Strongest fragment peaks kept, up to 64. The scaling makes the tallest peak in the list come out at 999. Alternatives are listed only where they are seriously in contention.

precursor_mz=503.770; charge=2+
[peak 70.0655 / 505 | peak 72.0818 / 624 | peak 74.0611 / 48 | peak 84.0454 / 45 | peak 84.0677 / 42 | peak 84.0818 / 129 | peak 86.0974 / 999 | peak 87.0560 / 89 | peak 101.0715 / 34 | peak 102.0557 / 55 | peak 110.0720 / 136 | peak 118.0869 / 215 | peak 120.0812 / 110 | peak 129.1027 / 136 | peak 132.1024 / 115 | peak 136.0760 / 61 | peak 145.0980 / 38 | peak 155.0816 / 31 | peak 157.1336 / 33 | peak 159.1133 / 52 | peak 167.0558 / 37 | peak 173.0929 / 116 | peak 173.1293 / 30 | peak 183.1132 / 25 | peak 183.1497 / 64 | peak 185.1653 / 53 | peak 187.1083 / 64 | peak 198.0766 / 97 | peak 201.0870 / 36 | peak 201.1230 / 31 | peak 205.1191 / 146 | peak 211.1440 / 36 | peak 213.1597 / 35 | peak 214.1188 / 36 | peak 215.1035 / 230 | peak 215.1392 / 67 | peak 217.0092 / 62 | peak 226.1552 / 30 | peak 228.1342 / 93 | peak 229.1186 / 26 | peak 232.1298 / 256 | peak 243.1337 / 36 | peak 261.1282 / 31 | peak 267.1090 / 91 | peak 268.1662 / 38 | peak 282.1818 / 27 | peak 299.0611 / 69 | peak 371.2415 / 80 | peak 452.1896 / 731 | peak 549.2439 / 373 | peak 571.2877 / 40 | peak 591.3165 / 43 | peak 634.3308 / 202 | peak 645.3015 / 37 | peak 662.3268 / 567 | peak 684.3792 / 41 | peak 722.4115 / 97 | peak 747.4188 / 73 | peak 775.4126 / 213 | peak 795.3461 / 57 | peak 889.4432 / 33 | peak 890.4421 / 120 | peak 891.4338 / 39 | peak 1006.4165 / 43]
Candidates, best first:
1. HEGQPLLNV - very strong, 99%
Theoretical neutral mass: 1005.5243 Da
Bond coverage: 6 of 8
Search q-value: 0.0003
Protein: Cadherin-2 (CDH2, P19022)
Species: Homo sapiens
Observed mass: 1005.525 Da
Assignments: immonium P 70.0655, immonium V 72.0818, immonium E-H2O 84.0454, immonium L/I 86.0974, immonium N 87.0560, immonium Q 101.0715, immonium E 102.0557, immonium H 110.0720, y(1) 118.0869, internal PL-CO 183.1497, internal PL 211.1440, y(2)-H2O 214.1188, y(2)-NH3 215.1035, internal LN 228.1342, y(2) 232.1298, b(2) 267.1090, b(4) 452.1896, b(5) 549.2439, a(6) 634.3308, b(6)-NH3 645.3015, b(6) 662.3268, a(7) 747.4188, b(7) 775.4126

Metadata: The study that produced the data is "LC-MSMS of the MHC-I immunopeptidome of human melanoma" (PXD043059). Sample from Homo sapiens. Sample conditions: extract: MHC class I immunoprecipitated peptides. There was no protease digestion in this experiment. Instrument for these spectra: orbitrap.